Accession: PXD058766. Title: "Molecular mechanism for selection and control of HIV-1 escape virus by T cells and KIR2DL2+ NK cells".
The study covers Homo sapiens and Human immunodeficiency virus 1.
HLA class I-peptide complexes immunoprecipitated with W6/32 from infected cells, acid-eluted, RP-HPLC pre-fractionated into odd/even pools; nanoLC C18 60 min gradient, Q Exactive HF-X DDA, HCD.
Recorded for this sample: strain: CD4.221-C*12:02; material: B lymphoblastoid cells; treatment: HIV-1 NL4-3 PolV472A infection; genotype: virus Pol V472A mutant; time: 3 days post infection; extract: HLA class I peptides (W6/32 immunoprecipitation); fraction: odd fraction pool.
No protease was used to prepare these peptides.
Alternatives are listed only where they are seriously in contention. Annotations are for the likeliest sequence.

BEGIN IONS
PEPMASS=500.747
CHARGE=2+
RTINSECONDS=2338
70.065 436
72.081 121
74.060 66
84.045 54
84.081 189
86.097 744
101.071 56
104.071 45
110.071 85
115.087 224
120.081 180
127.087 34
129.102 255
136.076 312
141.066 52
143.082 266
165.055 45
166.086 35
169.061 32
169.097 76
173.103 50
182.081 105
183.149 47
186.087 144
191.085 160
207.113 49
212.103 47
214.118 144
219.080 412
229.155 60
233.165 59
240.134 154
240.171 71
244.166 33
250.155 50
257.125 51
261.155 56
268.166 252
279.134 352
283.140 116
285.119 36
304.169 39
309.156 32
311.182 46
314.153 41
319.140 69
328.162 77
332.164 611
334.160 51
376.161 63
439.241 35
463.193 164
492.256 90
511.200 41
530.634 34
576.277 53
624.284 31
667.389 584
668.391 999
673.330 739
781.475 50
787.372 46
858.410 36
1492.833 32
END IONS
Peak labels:
182.08,y1
319.14,y2
376.16,y3
463.19,y4
576.28,y5
673.33,y6
787.37,y7
858.41,y8
143.08,b2
214.12,b3
328.16,b4
115.09,a2
257.13,AAN internal
283.14,ANP internal
492.26,PISGH internal
70.07,imm. P
86.10,imm. L/I
110.07,imm. H
136.08,imm. Y
Peptide candidates:
1. AAANPISGHY [99%]
PTMs: none
Calculated mass: 999.4774 Da
Explained intensity: 39%
Bonds covered: 8 of 9
Protein: DNA replication licensing factor MCM6 (MCM6, Q14566)
Position in protein: 501-510
Species: Homo sapiens
Precursor neutral mass: 999.479 Da
Order not fixed by the main ion series: none